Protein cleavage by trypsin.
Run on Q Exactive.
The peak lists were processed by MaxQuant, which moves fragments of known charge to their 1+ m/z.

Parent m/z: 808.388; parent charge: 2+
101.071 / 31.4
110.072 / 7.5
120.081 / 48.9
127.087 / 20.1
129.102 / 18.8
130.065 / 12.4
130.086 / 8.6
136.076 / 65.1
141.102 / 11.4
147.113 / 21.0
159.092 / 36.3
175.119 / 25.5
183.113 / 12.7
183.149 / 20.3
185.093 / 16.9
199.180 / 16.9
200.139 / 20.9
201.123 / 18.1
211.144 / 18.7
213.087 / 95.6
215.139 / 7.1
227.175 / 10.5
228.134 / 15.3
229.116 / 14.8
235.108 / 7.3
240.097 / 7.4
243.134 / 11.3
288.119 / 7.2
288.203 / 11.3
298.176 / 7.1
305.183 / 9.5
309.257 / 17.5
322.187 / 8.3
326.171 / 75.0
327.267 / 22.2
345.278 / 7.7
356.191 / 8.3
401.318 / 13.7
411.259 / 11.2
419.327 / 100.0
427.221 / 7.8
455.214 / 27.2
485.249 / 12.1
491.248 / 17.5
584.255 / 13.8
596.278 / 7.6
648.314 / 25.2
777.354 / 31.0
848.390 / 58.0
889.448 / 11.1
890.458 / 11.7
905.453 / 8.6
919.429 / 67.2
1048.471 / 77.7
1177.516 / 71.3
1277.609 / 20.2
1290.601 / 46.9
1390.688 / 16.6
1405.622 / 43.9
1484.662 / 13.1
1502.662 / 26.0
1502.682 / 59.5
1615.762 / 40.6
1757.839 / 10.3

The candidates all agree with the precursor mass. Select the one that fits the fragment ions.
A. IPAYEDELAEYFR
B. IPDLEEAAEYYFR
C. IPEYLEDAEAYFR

Answer: B
The matched b and y ions number 6 for A, 14 for B and 6 for C.

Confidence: high
Assigned peaks: internal PD at 213.09, y8 at 1048.47, b3 at 326.17, y9 at 1177.52, y7 at 919.43, imm Y at 136.08, y12 at 1502.68, y6 at 848.39, imm F at 120.08, y10 at 1290.60, y11 at 1405.62, precursor at 1615.76, y5 at 777.35, internal PDLE at 455.21, y1 at 175.12, y4 at 648.31, a2 at 183.15, b2 at 211.14, internal DL-CO at 201.12, internal PD-CO at 185.09, internal DL at 229.12, internal PDLEE at 584.26, y12-H2O at 1484.66, y3 at 485.25, internal LE at 243.13, y2 at 322.19, a3 at 298.18, internal LE-CO at 215.14